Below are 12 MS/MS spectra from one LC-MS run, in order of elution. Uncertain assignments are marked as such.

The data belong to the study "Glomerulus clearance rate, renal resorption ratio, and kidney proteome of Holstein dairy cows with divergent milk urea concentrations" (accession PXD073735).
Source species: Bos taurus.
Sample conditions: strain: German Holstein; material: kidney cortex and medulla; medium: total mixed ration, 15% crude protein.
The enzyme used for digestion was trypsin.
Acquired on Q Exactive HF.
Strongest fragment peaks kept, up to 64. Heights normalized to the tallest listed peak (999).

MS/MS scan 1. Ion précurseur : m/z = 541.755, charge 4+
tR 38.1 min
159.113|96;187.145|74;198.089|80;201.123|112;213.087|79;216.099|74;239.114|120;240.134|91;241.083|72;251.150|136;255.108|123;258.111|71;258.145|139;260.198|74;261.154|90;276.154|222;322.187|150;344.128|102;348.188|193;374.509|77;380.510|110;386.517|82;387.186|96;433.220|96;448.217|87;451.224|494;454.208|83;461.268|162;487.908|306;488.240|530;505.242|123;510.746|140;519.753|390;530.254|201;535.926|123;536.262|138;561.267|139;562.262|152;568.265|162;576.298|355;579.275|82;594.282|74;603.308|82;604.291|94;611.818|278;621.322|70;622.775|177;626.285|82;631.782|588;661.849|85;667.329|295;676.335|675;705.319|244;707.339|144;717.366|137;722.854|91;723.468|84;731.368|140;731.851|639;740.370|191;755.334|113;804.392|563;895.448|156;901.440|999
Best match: HTHIDKPDC(pam)SGPPMDISNK at M+1
Conf.: 0.99
Taxon: Bos taurus
Interpreted peaks: 239.114 is b2, 261.154 is y2, 344.128 is int(PMD), 348.188 is y3, 451.224 is y8^2+, 461.268 is y4, 576.298 is y5, 604.291 is b5, 622.775 is b11-H2O^2+, 631.782 is b11^2+, 707.339 is y6, 804.392 is y7, 901.440 is y8

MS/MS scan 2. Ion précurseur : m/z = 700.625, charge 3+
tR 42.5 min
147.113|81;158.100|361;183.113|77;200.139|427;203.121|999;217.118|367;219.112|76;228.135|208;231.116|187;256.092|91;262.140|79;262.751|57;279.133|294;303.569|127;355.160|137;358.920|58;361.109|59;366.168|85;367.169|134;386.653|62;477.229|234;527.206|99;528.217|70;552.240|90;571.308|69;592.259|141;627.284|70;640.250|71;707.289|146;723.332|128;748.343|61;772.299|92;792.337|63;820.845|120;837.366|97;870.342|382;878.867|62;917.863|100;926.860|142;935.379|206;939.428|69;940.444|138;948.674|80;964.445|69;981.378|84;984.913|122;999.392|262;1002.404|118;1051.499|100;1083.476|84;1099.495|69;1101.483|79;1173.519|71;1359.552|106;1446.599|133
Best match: MVNN(deam)GHSFNVEYDDSQDK
Conf.: 0.80
Could also be: MVN(deam)NGHSFNVEYDDSQDK 0.15
Same sequence; the site is what is uncertain.
Taxon: Bos taurus
Interpreted peaks for the leading candidate: 147.113 is y1, 203.121 is a2, 231.116 is b2, 262.140 is y2, 477.229 is y4, 592.259 is y5, 707.289 is y6, 792.337 is y13^2+, 820.845 is y14^2+, 870.342 is y7, 926.860 is y16-NH3^2+, 935.379 is y16^2+, 981.378 is y8-H2O, 984.913 is y17^2+, 999.392 is y8, 1002.404 is b9, 1083.476 is b10-H2O, 1101.483 is b10, 1359.552 is y11, 1446.599 is y12

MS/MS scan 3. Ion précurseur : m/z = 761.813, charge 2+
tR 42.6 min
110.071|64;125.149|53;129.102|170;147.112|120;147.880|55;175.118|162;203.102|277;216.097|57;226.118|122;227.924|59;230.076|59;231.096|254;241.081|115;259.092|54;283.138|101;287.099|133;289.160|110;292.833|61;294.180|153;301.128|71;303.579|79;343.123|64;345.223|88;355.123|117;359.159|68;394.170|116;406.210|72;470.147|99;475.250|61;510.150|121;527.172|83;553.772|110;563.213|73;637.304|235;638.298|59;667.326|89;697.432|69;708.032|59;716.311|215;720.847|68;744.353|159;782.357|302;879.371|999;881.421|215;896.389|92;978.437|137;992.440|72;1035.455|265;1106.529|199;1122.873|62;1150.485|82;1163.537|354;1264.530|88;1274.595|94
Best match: EENDGVYN(-nh3)GSWGGR
Conf.: 0.70
Interpreted peaks: 175.118 is y1, 231.096 is a2, 241.081 is b2-H2O, 259.092 is b2, 287.099 is int(NDG), 289.160 is y3, 301.128 is int(WGG), 355.123 is b3-H2O, 470.147 is b4-H2O, 527.172 is b5-H2O, 716.311 is y7, 879.371 is y8, 978.437 is y9, 1035.455 is y10, 1150.485 is y11, 1264.530 is y12

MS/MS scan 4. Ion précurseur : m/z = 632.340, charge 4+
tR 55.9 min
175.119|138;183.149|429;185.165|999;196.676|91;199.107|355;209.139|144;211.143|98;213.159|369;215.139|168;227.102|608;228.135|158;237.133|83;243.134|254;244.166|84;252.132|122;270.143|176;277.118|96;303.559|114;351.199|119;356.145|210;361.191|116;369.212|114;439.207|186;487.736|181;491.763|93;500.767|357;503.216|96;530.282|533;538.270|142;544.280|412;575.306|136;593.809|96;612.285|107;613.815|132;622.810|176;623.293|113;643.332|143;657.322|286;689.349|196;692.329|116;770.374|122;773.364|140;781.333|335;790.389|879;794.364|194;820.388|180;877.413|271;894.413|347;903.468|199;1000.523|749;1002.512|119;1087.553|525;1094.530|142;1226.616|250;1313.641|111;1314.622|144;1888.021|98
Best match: VIPSQEHLQGPLPEPITNGEIEK at M+1
Conf.: 0.90
Taxon: Bos taurus
Interpreted peaks: 185.165 is a2, 213.159 is b2, 491.763 is y9-H2O^2+, 500.767 is y9^2+, 575.306 is y5, 593.809 is b11^2+, 613.815 is y11^2+, 689.349 is y6, 692.329 is int(PSQEHL), 773.364 is y7-NH3, 790.389 is y7, 903.468 is y8, 1000.523 is y9, 1226.616 is y11

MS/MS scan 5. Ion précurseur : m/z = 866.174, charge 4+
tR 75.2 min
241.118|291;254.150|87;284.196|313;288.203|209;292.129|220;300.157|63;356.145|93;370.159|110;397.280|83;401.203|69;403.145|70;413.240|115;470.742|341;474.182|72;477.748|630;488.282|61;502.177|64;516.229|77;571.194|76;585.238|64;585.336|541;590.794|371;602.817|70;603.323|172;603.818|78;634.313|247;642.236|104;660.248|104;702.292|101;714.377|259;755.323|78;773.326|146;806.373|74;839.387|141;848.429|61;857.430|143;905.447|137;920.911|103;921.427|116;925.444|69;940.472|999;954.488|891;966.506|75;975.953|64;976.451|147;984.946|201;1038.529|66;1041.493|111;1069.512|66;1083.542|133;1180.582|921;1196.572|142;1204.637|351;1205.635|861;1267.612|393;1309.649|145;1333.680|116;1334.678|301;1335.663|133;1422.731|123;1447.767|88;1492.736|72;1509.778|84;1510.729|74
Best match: ISAEDADAPSSPNSHVVYQLLSPEPE(me)EPAELR
Conf.: 0.80
Interpreted peaks: 241.118 is int(PE(me)), 254.150 is b3-H2O, 288.203 is y2, 292.129 is int(YQ), 370.159 is int(EPE(me)), 401.203 is b4, 403.145 is int(SAED), 477.748 is y8^2+, 488.282 is y4, 516.229 is b5, 585.336 is y5, 590.794 is y10^2+, 634.313 is y11^2+, 702.292 is b7, 714.377 is y6, 755.323 is b8-H2O, 773.326 is b8, 839.387 is b17^2+, 857.430 is y7, 920.911 is b18^2+, 954.488 is y8, 975.953 is b19-H2O^2+, 976.451 is b19-H2O^2+ iso1, 984.946 is b19^2+, 1041.493 is b20^2+, 1180.582 is y10, 1267.612 is y11

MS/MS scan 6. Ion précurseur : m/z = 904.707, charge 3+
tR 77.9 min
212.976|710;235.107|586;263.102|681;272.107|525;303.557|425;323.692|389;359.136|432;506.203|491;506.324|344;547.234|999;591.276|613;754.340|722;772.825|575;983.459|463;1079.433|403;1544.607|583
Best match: DFGWDPC(pam)FQPDGYEQTYAEM(ox)PK at M+1
Conf.: 0.85
Taxon: Bos taurus
Interpreted peaks: 235.107 is a2, 263.102 is b2, 272.107 is int(PC(pam)), 359.136 is int(GWD), 506.203 is b4, 547.234 is int(PC(pam)FQ), 591.276 is y5, 754.340 is y6, 772.825 is y13^2+, 983.459 is y8

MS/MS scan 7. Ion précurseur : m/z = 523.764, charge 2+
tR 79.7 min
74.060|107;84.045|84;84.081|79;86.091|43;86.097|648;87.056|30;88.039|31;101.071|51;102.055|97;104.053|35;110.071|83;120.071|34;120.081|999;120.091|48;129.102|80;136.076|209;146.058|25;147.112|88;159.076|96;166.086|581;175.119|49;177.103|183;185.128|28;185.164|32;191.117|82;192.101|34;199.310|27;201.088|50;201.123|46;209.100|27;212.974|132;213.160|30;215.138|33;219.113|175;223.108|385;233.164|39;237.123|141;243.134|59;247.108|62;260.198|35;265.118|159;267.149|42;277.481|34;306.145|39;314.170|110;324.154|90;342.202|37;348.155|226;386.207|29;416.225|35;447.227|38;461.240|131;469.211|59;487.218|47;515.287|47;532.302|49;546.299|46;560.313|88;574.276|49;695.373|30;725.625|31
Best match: FAELVYTGF
Conf.: 0.99
Taxon: Bos taurus
Interpreted peaks: 74.060 is immonium T, 84.045 is immonium E-H2O, 86.097 is immonium L/I, 102.055 is immonium E, 120.081 is immonium F, 136.076 is immonium Y, 159.076 is int(TG), 166.086 is y1, 185.164 is int(LV-CO), 191.117 is a2, 201.088 is int(AE), 213.160 is int(LV), 215.138 is int(EL-CO), 219.113 is b2, 223.108 is y2, 237.123 is int(YT-CO), 243.134 is int(EL), 247.108 is int(YT-H2O), 265.118 is int(YT), 306.145 is y3-H2O, 314.170 is int(AEL), 324.154 is y3, 342.202 is int(ELV), 348.155 is b3, 461.240 is b4, 469.211 is y4-H2O, 487.218 is y4, 560.313 is b5

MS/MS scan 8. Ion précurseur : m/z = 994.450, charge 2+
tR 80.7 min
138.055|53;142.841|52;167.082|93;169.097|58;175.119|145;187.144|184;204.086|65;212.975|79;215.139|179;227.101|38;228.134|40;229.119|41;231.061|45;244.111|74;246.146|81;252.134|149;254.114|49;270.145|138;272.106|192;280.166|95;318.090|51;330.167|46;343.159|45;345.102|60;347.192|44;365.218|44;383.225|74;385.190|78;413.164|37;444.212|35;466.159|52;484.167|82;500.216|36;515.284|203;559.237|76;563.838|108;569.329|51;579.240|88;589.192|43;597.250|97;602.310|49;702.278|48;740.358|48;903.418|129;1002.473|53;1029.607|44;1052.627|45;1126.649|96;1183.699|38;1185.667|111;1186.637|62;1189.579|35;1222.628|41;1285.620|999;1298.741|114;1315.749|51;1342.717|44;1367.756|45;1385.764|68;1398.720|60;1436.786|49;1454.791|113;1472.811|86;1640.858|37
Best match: DDSPC(pam)IPWVYYSTVDR at M+1
Conf.: 0.99
Taxon: Bos taurus
Interpreted peaks: 175.119 is y1, 231.061 is b2, 318.090 is b3, 385.190 is int(PC(pam)I), 589.192 is b5, 702.278 is b6, 740.358 is y6, 903.418 is y7, 1002.473 is y8, 1285.620 is y10, 1398.720 is y11

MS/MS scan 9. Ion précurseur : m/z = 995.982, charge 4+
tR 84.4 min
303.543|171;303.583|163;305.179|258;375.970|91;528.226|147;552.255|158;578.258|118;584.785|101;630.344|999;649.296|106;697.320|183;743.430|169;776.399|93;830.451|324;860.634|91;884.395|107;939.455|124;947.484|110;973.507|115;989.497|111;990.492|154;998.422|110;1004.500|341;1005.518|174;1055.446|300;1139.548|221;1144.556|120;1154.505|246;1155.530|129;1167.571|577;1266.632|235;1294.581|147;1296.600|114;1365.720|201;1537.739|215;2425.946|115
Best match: HEWVTTEN(deam)GVGTVGISNFAQEALGDVVYC(pam)SLPEVGTK at M+2
Conf.: 0.90
Interpreted peaks: 305.179 is y3, 528.226 is b9^2+, 552.255 is b4, 630.344 is y6, 697.320 is b13-H2O^2+, 743.430 is y7, 830.451 is y8, 998.422 is b8, 1004.500 is y9, 1055.446 is b9, 1154.505 is b10, 1167.571 is y10, 1266.632 is y11, 1294.581 is b12-H2O, 1365.720 is y12, 1537.739 is y14

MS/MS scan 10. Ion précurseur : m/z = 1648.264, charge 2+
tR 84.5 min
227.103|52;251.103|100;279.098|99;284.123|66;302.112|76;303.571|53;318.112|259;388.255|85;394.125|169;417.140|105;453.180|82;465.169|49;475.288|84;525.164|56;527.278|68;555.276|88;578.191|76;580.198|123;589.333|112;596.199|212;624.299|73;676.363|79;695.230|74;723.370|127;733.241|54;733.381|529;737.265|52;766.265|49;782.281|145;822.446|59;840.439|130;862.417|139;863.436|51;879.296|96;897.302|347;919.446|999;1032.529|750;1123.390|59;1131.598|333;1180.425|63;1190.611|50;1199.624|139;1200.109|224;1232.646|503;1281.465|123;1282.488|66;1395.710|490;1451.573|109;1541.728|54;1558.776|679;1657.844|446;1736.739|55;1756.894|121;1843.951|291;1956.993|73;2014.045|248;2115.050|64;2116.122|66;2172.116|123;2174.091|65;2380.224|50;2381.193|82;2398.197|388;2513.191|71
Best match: AMDYDWDPEGTGLSVVYYTVLGEGSNSGAIK at M+1
Conf.: 0.99
Taxon: Bos taurus
Interpreted peaks: 227.103 is int(PE), 251.103 is int(DY-CO), 279.098 is int(DY), 284.123 is int(PEG), 302.112 is int(DW), 318.112 is b3, 388.255 is y4, 394.125 is int(DYD), 417.140 is int(DWD), 475.288 is y5, 525.164 is int(MDYD), 555.276 is int(PEGTGL), 578.191 is b5-H2O, 589.333 is y6, 596.199 is b5, 676.363 is y7, 733.381 is y8, 782.281 is b6, 862.417 is y9, 879.296 is b7-H2O, 897.302 is b7, 919.446 is y10, 1032.529 is y11, 1123.390 is b9, 1131.598 is y12, 1180.425 is b10, 1190.611 is y24-H2O^2+, 1199.624 is y24^2+, 1232.646 is y13, 1281.465 is b11, 1395.710 is y14, 1451.573 is b13, 1541.728 is y15-NH3, 1558.776 is y15, 1657.844 is y16, 1736.739 is b16, 1756.894 is y17, 1843.951 is y18, 1956.993 is y19, 2014.045 is y20, 2172.116 is y22, 2380.224 is y24-H2O, 2381.193 is y24-NH3, 2398.197 is y24

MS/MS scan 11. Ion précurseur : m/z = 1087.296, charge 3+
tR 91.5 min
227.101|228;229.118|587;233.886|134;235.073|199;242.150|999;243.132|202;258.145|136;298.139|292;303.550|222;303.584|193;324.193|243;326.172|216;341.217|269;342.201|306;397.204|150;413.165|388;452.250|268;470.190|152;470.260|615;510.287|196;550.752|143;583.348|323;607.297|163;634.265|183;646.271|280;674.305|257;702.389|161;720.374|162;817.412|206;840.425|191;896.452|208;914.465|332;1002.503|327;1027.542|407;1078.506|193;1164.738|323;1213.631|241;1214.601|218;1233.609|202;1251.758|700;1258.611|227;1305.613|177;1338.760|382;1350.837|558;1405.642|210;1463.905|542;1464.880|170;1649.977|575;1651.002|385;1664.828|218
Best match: EVLQLPDIALDAFALWLVSPLLEVQLKPK at M+1
Conf.: 0.90
Taxon: Bos taurus
Interpreted peaks: 229.118 is b2, 324.193 is b3-H2O, 326.172 is int(LPD), 341.217 is int(VLQ), 342.201 is b3, 397.204 is int(PDIA), 452.250 is b4-H2O, 470.260 is b4, 510.287 is int(PDIAL), 583.348 is b5, 1164.738 is y10, 1251.758 is y11, 1338.760 is y24^2+, 1350.837 is y12, 1463.905 is y13, 1649.977 is y14

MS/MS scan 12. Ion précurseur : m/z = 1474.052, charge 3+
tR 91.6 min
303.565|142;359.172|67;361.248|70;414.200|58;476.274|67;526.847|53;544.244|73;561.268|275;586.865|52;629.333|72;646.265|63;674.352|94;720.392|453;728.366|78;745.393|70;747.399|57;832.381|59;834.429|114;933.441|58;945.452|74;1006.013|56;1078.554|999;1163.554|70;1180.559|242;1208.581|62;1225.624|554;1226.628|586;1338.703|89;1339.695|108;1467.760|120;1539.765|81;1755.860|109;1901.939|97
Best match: DLFNAIATGNYPSWTLYIQVM(ox)TFSEAEIFPFNPFDLTK at M+3
Conf.: 0.65
Could also be: DLFNAIATGNYPSW(ox)TLYIQVMTFSEAEIFPFNPFDLTK at M+3 0.15; DLFNAIATGNYPSWTLYIQ(deam)VM(ox)TFSEAEIFPFNPFDLTK at M+2 0.05
Taxon: Bos taurus
Interpreted peaks for the leading candidate: 359.172 is int(PFN), 361.248 is y3, 476.274 is y4, 544.244 is b5-NH3, 561.268 is b5, 674.352 is b6, 720.392 is y6, 728.366 is b7-NH3, 745.393 is b7, 834.429 is y7, 1078.554 is y9, 1163.554 is b11-NH3, 1180.559 is b11, 1208.581 is y10-NH3, 1225.624 is y10, 1226.628 is y10 iso1, 1338.703 is y11, 1339.695 is y11 iso1, 1467.760 is y12, 1901.939 is y16